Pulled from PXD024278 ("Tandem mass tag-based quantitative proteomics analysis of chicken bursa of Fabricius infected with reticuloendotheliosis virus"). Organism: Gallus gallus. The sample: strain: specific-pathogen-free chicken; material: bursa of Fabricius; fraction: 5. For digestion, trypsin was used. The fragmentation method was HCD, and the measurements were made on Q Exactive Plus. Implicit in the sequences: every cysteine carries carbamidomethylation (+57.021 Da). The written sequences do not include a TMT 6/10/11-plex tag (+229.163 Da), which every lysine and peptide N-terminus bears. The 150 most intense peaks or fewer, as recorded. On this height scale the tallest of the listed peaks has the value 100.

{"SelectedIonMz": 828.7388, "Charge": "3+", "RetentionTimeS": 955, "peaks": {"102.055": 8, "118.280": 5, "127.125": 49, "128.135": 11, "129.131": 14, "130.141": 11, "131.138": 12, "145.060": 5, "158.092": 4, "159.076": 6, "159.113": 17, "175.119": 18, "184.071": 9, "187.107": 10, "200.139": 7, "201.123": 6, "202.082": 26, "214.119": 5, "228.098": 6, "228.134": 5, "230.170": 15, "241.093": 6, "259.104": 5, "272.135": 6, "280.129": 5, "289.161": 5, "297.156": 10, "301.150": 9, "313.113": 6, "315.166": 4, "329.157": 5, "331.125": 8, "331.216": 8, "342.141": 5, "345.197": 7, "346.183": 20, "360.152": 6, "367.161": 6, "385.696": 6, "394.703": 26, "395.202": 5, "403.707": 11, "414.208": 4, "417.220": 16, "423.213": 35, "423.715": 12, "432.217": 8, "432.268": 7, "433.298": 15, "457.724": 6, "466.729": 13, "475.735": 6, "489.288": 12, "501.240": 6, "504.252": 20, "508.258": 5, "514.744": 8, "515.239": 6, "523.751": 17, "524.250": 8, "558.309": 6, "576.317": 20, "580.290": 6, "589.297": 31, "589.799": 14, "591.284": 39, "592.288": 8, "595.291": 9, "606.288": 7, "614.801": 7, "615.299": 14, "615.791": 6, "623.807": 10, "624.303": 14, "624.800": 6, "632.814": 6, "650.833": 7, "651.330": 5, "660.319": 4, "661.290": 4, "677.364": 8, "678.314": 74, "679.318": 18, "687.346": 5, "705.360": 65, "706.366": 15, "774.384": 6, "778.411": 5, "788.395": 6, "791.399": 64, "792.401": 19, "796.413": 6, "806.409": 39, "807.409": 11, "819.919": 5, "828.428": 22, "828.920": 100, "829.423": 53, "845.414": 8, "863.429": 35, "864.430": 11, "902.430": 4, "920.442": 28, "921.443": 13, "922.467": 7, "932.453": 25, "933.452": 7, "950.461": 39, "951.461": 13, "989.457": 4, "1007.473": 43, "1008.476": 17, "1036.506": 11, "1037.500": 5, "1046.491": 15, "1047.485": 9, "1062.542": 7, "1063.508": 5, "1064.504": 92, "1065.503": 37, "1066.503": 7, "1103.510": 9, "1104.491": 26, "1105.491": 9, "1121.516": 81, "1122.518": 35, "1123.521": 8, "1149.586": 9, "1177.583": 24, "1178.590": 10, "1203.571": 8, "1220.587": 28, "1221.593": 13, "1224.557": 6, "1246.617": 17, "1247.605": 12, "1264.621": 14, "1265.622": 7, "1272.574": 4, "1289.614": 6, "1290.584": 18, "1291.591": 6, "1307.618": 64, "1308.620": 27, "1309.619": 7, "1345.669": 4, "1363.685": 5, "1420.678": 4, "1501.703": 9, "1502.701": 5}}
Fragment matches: y1 175.119; y2 289.161; y3 346.183; y4 417.220; y5 504.252; y6 591.284; y7 678.314; y8 791.399; y9 920.442; y10 1007.473; y11 1121.516; y12 1220.587; y13 1307.618; b1 331.216; b2 432.268; b3 489.288; b4 576.317; b5 705.360; b6 806.409; b7 863.429; b8 950.461; b9 1064.504; b10 1177.583; b11 1264.621; b12 1363.685; y1-NH3 158.092; y2-NH3 272.135; y3-NH3 329.157; y7-NH3 661.290; y9-H2O 902.430; y10-H2O 989.457; y11-H2O 1103.510; y11-NH3 1104.491; y13-H2O 1289.614; y13-NH3 1290.584; b4-H2O 558.309; b5-H2O 687.346; b6-H2O 788.395; b7-H2O 845.414; b8-H2O 932.453; b9-H2O 1046.491; b11-H2O 1246.617; b12-H2O 1345.669; a5 677.364; a6 778.411; a8 922.467; a9 1036.506; a10 1149.586; internal GS 145.060; internal TG 159.076; internal SV-CO 159.113; internal SN-H2O 184.071; internal SV 187.107; internal NI-CO 200.139; internal IS 201.123; internal SN 202.082; internal VN 214.119; internal NI 228.134; internal GSN-H2O 241.093; internal GSN 259.104; internal SNI-H2O 297.156; internal SVN 301.150; internal NSE-H2O 313.113; internal SNI 315.166; internal NSE 331.125; internal TGSN 360.152; Imm-E 102.055; tag ion 230.170; tag reporter 127.125; tag reporter 128.135; tag reporter 129.131; tag reporter 130.141; tag reporter 131.138; y6 isotope 592.288; y7 isotope 679.318; b5 isotope 706.366; y8 isotope 792.401; b6 isotope 807.409; b7 isotope 864.430; y9 isotope 921.443; b8-H2O isotope 933.452; b8 isotope 951.461; y10 isotope 1008.476; a9 isotope 1037.500; b9 isotope 1065.503; b9 2nd isotope 1066.503; y11-NH3 isotope 1105.491; y11 isotope 1122.518; y11 2nd isotope 1123.521; b10 isotope 1178.590; y12 isotope 1221.593; b11 isotope 1265.622; y13-NH3 isotope 1291.591; y13 isotope 1308.620; y13 2nd isotope 1309.619
Leading candidate: TTGSETGSNISVNSELSSSAGNR (prob. 99%)
Calculated monoisotopic mass: 2483.1939 Da
Error: +0.3 ppm
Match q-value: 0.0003
Protein match: Sister chromatid cohesion protein PDS5 homolog A (PDS5A, Q5F3V3)
Species: Gallus gallus
Order taken from the database: none